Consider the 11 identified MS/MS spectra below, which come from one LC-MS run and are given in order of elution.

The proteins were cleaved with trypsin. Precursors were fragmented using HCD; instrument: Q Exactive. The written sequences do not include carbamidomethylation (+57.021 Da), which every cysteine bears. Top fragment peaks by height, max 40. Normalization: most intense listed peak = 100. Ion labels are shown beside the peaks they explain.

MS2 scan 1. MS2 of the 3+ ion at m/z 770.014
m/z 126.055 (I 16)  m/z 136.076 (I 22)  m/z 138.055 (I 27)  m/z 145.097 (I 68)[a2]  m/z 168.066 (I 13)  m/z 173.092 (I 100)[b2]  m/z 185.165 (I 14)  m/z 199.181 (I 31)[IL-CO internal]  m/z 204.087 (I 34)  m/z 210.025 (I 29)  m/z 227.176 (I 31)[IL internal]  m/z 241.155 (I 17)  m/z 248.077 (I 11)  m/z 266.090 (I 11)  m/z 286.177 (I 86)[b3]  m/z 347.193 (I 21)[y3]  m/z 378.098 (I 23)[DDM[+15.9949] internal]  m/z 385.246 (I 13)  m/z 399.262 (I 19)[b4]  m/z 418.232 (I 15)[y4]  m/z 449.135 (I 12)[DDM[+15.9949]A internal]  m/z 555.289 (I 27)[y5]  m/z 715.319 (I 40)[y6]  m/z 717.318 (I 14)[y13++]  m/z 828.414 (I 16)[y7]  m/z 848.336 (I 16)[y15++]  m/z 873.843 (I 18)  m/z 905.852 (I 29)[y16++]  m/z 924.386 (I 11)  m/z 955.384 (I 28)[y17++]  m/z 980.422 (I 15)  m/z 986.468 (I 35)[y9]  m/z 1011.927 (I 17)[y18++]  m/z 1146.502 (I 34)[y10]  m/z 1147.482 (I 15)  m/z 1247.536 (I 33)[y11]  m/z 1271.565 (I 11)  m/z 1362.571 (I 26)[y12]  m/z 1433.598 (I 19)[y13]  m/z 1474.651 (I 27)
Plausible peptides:
  TAILVDDM[+15.9949]ADTCGTICHAAEK (very strong, 99%)
Elemental formula: C93H154N26O36S3 | Bond coverage: 15 of 20 | Residues the ladder does not order: T1-A2, D7-M8, G13-T14, A19-K21

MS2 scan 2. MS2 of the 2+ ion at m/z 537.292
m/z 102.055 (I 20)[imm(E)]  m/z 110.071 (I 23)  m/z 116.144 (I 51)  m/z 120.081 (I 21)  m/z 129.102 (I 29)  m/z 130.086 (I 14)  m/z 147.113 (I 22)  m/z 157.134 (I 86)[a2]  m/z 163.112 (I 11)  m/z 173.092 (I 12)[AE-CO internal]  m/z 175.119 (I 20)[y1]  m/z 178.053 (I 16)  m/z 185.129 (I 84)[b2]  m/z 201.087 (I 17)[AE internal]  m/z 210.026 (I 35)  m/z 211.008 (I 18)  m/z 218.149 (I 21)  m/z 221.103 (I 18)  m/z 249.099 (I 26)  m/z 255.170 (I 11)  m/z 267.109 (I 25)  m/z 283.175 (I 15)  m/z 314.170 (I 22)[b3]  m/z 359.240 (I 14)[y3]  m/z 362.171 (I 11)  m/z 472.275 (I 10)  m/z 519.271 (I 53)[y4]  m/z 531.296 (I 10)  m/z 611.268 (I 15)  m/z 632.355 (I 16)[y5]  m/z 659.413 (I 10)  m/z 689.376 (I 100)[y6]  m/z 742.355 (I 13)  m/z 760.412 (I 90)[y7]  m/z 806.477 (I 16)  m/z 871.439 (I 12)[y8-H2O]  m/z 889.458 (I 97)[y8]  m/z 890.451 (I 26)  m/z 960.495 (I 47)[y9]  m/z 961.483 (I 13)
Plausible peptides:
  LAEAGLCALR (very strong, 99%)
Elemental formula: C45H80N14O14S | Bond coverage: 8 of 9 | Residues the ladder does not order: A8-L9

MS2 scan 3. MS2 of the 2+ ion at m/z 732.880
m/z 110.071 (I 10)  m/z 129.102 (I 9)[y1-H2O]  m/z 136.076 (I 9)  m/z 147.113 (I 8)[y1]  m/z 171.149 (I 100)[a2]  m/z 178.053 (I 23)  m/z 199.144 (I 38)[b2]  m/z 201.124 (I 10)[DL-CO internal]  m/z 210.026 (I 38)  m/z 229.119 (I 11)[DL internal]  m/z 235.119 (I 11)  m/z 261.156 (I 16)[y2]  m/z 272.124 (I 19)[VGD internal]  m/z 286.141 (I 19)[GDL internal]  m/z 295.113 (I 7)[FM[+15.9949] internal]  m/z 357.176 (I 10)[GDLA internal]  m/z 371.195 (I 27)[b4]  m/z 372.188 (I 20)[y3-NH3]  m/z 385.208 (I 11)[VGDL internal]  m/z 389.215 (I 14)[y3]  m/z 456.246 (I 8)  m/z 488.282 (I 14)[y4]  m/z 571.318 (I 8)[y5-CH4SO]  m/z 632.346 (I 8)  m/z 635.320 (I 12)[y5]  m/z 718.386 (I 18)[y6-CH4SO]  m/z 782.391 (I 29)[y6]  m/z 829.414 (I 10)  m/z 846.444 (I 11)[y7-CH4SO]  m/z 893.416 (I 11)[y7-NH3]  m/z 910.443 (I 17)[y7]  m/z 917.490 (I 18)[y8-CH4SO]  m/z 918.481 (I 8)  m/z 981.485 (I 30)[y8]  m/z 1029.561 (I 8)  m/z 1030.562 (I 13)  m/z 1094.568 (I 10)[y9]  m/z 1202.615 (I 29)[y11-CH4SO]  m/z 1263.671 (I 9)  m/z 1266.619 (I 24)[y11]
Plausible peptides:
  VVGDLAQFM[+15.9949]VQNK (very strong, 99%)
Elemental formula: C64H105N17O20S | Bond coverage: 10 of 12 | Residues the ladder does not order: G3-D4

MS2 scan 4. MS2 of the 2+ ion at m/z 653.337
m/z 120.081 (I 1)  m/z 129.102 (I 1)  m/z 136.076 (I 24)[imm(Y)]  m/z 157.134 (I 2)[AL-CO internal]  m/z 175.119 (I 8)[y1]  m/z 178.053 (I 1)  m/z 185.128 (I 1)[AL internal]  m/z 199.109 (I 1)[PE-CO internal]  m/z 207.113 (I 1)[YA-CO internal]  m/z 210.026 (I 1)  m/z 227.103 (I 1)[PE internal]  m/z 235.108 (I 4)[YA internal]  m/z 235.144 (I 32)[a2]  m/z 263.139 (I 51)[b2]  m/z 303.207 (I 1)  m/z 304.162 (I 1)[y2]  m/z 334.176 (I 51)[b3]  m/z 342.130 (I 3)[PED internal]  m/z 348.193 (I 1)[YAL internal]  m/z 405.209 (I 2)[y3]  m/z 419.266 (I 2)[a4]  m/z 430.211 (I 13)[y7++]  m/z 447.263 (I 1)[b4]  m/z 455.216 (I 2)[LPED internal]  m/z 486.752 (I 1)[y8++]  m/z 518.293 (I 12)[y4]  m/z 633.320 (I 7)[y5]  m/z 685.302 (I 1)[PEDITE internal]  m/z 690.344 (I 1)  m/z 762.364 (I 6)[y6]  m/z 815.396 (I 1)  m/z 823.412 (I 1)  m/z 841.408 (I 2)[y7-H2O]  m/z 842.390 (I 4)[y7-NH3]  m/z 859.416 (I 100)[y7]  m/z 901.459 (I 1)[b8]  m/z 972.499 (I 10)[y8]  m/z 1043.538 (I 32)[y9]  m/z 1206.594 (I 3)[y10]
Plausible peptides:
  VYALPEDITER (very strong, 99%)
Elemental formula: C58H92N14O20 | Bond coverage: 10 of 10 | Residues the ladder does not order: none

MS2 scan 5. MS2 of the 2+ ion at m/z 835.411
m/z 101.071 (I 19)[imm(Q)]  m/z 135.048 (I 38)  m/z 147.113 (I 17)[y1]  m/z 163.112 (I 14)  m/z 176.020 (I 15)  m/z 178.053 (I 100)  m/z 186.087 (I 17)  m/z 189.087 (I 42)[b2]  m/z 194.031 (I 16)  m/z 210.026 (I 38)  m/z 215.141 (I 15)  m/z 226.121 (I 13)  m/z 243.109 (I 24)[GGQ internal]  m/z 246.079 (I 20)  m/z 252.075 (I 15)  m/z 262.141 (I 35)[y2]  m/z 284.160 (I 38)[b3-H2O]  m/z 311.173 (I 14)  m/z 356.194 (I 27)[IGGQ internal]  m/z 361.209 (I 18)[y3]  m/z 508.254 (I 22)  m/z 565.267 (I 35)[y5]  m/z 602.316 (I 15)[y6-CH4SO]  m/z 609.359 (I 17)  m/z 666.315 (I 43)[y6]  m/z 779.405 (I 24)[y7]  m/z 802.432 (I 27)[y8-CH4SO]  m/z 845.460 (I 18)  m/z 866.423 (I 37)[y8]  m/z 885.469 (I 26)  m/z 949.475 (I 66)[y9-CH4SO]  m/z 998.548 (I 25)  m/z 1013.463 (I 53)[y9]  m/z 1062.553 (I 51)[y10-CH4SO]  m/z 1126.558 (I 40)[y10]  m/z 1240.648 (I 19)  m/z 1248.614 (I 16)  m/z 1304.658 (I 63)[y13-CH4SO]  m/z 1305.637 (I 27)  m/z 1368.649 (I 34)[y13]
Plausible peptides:
  STIGGQIM[+15.9949]SLTGM[+15.9949]VDK (very strong, 99%)
Elemental formula: C68H120N18O26S2 | Bond coverage: 11 of 15 | Residues the ladder does not order: S1-T2, G4-Q6, G12-M13

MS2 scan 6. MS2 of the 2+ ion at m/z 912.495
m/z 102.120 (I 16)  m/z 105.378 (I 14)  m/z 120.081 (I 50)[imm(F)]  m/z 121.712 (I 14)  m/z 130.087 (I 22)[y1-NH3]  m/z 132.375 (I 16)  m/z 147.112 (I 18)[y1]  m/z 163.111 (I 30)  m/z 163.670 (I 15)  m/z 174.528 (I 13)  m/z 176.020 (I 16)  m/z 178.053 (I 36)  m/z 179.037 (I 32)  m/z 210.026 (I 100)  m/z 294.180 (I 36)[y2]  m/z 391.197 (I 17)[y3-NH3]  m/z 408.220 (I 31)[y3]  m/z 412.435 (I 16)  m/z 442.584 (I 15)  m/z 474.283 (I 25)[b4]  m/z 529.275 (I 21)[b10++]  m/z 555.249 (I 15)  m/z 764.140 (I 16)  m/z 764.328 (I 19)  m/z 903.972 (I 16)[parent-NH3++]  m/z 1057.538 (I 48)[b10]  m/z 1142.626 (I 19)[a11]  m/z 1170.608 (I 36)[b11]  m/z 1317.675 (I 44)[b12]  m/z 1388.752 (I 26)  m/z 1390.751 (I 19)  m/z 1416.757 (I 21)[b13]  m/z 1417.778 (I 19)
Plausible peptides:
  GFLRPETAQGIFVNFK (strong, 90%)
Elemental formula: C86H130N22O22 | Bond coverage: 7 of 15 | Residues the ladder does not order: G1-R4, P5-G10

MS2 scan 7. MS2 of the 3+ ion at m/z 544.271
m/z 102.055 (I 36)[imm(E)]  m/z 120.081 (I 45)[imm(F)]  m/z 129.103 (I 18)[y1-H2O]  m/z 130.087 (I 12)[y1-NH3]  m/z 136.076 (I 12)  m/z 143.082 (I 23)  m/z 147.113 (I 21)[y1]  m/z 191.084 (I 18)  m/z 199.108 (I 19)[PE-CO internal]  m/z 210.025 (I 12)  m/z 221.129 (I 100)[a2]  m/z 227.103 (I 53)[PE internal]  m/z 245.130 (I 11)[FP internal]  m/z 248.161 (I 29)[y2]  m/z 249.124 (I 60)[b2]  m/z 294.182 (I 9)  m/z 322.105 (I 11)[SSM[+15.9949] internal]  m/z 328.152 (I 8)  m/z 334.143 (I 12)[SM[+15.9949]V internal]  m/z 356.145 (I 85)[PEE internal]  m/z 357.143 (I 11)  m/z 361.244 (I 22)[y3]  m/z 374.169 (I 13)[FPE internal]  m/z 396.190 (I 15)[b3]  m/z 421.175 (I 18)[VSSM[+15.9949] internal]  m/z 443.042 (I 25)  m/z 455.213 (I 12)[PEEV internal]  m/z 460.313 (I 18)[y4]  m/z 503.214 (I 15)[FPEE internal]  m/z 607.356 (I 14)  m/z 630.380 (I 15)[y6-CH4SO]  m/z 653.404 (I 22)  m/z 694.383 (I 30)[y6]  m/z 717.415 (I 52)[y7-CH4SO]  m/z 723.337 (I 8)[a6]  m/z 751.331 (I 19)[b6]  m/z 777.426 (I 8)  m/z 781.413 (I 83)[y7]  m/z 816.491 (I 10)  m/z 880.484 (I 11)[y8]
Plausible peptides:
  TFFPEEVSSM[+15.9949]VLTK (very strong, 99%)
Elemental formula: C74H115N15O24S | Bond coverage: 9 of 13 | Residues the ladder does not order: T1-F2, P4-E6, S9-M10

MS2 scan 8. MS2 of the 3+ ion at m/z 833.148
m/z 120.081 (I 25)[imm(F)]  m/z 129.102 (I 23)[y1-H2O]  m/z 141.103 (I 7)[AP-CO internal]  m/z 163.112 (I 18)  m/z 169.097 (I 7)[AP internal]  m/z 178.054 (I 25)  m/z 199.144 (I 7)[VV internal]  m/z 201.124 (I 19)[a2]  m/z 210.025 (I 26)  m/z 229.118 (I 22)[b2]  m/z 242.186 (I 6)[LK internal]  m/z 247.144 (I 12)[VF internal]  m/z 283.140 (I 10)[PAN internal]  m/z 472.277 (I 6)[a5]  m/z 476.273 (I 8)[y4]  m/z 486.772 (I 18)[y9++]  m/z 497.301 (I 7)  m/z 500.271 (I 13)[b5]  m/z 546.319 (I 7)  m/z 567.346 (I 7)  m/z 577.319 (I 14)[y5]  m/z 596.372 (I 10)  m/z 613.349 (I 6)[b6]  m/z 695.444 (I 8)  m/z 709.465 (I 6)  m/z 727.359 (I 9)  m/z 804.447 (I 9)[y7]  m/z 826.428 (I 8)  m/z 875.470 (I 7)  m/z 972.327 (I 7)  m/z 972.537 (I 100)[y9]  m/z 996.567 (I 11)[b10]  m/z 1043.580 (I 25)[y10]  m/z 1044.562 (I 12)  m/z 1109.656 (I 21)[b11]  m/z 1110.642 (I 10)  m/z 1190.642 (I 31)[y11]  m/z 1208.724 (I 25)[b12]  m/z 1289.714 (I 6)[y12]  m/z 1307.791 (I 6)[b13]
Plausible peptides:
  VETGILKPGTIVVFAPANITTEVK (very strong, 99%)
Elemental formula: C115H193N27O34 | Bond coverage: 12 of 23 | Residues the ladder does not order: V1-E2, T3-I5, K7-T10, P16-A17, N18-I19, T21-K24

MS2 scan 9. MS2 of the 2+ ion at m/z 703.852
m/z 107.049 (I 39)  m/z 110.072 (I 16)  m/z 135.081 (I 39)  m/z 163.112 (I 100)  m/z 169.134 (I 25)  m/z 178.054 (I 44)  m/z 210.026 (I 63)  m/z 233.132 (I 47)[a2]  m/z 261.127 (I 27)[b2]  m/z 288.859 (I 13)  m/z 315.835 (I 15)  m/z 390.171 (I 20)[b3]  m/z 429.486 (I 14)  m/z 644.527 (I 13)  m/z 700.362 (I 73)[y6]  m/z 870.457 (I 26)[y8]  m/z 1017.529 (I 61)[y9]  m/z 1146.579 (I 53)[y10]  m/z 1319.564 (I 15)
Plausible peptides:
  M[+15.9949]IEFGLPGLEER (strong, 90%)
Elemental formula: C62H99N15O20S | Bond coverage: 4 of 11 | Residues the ladder does not order: M1-I2, G5-L6, P7-R12

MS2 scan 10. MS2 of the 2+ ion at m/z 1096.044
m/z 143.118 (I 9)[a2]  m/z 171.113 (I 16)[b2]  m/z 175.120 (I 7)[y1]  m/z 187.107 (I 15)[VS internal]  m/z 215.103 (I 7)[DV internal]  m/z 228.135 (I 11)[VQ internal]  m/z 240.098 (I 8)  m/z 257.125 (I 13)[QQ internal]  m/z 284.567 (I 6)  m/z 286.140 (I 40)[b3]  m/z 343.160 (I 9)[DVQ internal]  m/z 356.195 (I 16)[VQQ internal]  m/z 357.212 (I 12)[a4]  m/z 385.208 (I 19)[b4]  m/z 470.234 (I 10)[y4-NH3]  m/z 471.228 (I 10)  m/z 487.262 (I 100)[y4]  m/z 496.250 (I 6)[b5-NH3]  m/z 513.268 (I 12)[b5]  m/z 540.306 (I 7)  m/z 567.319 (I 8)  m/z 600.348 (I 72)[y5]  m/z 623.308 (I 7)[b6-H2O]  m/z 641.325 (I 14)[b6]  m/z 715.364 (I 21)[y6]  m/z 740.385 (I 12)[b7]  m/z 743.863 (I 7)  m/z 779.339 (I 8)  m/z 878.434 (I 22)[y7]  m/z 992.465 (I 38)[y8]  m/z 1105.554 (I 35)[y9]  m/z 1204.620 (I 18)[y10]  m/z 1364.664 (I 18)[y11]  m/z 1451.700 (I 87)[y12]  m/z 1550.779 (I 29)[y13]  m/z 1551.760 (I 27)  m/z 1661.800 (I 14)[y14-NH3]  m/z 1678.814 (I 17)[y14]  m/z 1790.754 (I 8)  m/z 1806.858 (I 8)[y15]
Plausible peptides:
  GIDVQQVSCVINYDLPTNR (very strong, 99%)
Elemental formula: C93H151N27O32S | Bond coverage: 15 of 18 | Residues the ladder does not order: G1-I2, P16-N18

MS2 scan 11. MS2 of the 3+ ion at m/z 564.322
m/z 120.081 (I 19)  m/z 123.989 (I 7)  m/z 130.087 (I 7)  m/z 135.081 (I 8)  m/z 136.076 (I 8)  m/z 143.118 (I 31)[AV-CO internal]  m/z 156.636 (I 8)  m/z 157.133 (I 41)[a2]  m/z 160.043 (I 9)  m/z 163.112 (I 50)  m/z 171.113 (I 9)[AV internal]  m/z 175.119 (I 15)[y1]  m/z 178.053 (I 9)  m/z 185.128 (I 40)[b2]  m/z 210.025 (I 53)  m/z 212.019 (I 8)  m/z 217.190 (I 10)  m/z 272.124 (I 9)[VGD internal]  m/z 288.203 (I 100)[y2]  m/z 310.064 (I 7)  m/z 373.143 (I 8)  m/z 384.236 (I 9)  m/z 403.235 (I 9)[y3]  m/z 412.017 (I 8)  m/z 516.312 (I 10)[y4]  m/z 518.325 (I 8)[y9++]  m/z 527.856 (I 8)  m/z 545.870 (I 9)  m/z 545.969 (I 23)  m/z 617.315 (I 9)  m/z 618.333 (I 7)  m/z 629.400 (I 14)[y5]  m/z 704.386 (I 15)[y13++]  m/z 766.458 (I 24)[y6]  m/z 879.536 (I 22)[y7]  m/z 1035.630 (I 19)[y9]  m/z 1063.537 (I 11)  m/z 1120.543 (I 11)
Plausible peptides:
  LAVGDEAGVLHLIDIR (very strong, 99%)
Elemental formula: C75H127N21O23 | Bond coverage: 10 of 15 | Residues the ladder does not order: L1-A2, G4-A7, G8-V9